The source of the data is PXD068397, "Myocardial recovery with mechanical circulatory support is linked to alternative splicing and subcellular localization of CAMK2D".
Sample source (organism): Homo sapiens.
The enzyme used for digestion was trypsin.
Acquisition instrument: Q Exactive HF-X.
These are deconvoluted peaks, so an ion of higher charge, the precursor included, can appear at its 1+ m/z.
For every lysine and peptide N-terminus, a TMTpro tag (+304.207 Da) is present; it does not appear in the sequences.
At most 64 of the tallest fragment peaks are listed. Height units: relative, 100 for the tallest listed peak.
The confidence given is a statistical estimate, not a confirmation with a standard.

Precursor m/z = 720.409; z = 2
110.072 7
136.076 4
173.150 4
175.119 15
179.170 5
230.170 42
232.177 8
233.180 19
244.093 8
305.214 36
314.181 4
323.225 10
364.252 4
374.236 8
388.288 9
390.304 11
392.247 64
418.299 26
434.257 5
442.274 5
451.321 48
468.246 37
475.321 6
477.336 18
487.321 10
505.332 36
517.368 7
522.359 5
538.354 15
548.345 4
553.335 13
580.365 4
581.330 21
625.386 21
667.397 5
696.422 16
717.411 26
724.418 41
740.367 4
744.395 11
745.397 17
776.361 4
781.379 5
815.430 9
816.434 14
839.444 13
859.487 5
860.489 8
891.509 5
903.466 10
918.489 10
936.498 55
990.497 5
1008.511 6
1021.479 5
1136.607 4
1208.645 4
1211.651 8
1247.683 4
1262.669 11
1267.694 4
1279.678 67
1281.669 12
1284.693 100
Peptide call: M(+31.99)IYASSK [90%]
Molecular formula: C51[13C]14H108N10[15N]4O19S
Share of listed intensity explained: 23%
Backbone bonds with an ion: 6 of 6
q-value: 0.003
Observed mass: 1438.803 Da
Residues whose order the peaks leave open: none
Annotation: [(136.076, "immonium Y"), (305.214, "tag ion"), (451.321, "y1"), (468.246, "b1"), (538.354, "y2"), (553.335, "a2"), (581.330, "b2"), (625.386, "y3"), (696.422, "y4"), (744.395, "b3"), (815.430, "b4"), (859.487, "y5")]